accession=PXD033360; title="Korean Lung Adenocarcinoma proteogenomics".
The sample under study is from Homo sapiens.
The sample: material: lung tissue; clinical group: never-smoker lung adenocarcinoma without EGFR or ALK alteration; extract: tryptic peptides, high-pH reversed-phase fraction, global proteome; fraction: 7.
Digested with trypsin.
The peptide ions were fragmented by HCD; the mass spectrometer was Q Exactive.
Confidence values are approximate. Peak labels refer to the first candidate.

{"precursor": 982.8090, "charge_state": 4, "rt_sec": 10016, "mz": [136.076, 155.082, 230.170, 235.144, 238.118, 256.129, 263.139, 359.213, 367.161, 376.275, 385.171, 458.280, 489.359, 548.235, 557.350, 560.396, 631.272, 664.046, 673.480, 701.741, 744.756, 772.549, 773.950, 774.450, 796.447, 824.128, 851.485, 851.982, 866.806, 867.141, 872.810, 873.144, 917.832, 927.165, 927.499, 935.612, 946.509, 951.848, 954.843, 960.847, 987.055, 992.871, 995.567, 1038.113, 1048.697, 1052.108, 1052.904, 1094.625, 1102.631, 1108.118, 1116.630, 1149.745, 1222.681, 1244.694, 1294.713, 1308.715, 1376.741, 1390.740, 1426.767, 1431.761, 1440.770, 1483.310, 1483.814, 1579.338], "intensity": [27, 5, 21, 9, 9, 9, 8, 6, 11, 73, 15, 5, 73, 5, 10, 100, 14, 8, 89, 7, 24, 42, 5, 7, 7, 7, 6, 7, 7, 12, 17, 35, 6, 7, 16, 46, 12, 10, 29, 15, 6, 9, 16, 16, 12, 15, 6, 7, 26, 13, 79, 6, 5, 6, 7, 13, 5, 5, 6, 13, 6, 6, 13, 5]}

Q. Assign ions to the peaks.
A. 376.275 (y(1) +K(tmt)); 489.359 (y(2) +L); 560.396 (y(3) +A); 673.480 (y(4) +I); 772.549 (y(5) +V); 935.612 (y(6) +Y); 1048.697 (y(7) +I); 1149.745 (y(8) +T); 359.213 (b(1) +(tmt)-E); 458.280 (b(2) +V); 557.350 (b(3) +V); 773.950 (b(12)++); 995.567 (b(17)++); 664.046 (b(17)+++); 1052.108 (b(18)++ +L); 701.741 (b(18)+++); 1116.630 (b(19)++ +E); 744.756 (b(19)+++); 1308.715 (b(23)++); 872.810 (b(23)+++); 927.165 (b(24)+++ +Y); 1440.770 (b(25)++ +T); 960.847 (b(25)+++); 1052.904 (b(27)+++ +IY); 851.485 (b(14)-NH3++); 987.055 (b(17)-NH3++); 1108.118 (b(19)-NH3++); 1431.761 (b(25)-H2O++); 155.082 (internal PG); 235.144 (internal YV-CO); 238.118 (internal PGT-H2O); 256.129 (internal PGT); 263.139 (internal YV); 385.171 (internal EPGT); 548.235 (internal PGTEY); 136.076 (Imm-Y); 230.170 (cleaved tag); 774.450 (b(12)++ M+1); 851.982 (b(14)-NH3++ M+1); 873.144 (b(23)+++ M+1); 927.499 (b(24)+++ M+1)

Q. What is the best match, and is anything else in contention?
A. {"(tmt)-EVVPRPRPGVTEATITGLEPGTEYTIYVIALK(tmt)": "near certain"}